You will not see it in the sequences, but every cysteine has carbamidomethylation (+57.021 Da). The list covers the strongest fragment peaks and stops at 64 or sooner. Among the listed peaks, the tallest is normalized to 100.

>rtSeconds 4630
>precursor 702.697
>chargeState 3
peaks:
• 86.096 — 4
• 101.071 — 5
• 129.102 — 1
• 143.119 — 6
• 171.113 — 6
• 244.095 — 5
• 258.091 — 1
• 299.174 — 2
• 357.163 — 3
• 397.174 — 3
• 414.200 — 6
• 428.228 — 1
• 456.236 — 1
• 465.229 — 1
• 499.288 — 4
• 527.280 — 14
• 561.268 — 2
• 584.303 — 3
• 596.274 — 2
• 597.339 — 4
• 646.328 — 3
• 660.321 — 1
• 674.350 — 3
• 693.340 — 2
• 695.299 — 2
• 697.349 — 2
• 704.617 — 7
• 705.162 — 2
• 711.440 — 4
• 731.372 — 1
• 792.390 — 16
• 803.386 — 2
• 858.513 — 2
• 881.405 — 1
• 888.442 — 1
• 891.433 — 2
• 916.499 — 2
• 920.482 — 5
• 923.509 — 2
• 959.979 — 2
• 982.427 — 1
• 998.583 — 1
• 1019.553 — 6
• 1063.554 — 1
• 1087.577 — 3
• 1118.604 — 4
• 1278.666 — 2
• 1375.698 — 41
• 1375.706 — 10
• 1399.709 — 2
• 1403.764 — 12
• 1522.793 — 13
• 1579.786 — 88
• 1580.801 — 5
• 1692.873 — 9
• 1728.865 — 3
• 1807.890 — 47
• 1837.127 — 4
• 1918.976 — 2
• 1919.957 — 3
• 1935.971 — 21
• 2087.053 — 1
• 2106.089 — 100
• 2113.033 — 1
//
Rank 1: AVQDLGFPCVVKPVMSSSGK
Match probability: 90%
Not ruled out: AVENLGFPCVVKPVMSSSGK (confidence 5%)
Another sequence also explains some of the peaks.
Monoisotopic mass: 2105.0649 Da
Explained intensity: 57%
Bonds covered: 14 of 19
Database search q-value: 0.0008
Taxon: Pseudomonas fluorescens
Precursor neutral mass: 2105.069 Da
Peak labels (top candidate): 1579.786 = y(15); 1807.890 = y(17); 1935.971 = y(18); 792.390 = y(8); 527.280 = b(5); 1522.793 = y(14); 1375.706 = y(13); 1692.873 = y(16); 143.119 = a(2); 171.113 = b(2); 414.200 = b(4); 1019.553 = y(10); 920.482 = y(9); 1580.801 = y(15) isotope; 101.071 = imm(Q); 86.096 = imm(L/I); 1118.604 = y(11); 499.288 = a(5); 1728.865 = b(16); 397.174 = b(4)-NH3; 584.303 = b(6); 959.979 = y(18)-NH3(2+); 299.174 = b(3); 596.274 = y(6); 1918.976 = y(18)-NH3; 1278.666 = y(12); 129.102 = y(1)-H2O; 465.229 = y(5); 731.372 = b(7); 258.091 = int. PC

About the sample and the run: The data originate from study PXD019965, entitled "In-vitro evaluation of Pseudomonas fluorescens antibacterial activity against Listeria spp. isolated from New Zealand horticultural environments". Derived from Pseudomonas fluorescens. Experimental condition: material: cells; medium: BHI broth; time: 24 h growth; extract: whole-cell lysate, tryptic digest. Proteolytic enzyme: trypsin. The mass spectrometer was TripleTOF 6600.